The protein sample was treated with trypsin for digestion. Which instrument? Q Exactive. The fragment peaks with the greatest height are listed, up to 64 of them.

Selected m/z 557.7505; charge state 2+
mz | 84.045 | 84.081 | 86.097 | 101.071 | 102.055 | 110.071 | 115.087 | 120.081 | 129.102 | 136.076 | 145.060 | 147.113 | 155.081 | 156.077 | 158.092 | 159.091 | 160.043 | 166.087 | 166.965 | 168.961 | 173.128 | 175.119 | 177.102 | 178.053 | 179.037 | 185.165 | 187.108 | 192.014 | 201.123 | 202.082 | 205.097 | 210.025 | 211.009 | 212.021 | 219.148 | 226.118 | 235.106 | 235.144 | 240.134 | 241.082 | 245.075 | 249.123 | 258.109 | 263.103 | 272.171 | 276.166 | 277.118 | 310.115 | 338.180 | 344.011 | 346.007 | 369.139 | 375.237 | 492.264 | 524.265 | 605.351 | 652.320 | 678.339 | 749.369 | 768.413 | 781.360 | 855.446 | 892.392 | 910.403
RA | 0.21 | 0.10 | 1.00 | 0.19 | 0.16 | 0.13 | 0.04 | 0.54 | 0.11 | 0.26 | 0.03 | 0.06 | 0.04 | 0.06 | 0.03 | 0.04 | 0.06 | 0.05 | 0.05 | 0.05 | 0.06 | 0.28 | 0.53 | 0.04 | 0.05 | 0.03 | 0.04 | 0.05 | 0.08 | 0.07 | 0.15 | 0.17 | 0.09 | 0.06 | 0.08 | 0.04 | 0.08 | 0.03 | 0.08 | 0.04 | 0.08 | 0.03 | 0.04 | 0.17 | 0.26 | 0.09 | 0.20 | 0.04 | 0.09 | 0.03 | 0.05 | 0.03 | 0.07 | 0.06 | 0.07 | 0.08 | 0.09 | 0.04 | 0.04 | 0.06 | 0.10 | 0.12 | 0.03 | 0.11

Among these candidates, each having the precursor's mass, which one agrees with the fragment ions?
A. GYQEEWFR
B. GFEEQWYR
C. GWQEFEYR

(B)
Match counts for b and y ions: 1 for A, 7 for B and 2 for C.

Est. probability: 0.99
Peaks accounted for: immonium E-H2O = 84.045, immonium Q = 101.071, immonium E = 102.055, immonium F = 120.081, immonium Y = 136.076, y_1-NH3 = 158.092, immonium W = 159.091, y_1 = 175.119, a_2 = 177.102, b_2 = 205.097, y_2 = 338.180, y_3 = 524.265, y_4 = 652.320, y_5 = 781.360, y_6-H2O = 892.392, y_6 = 910.403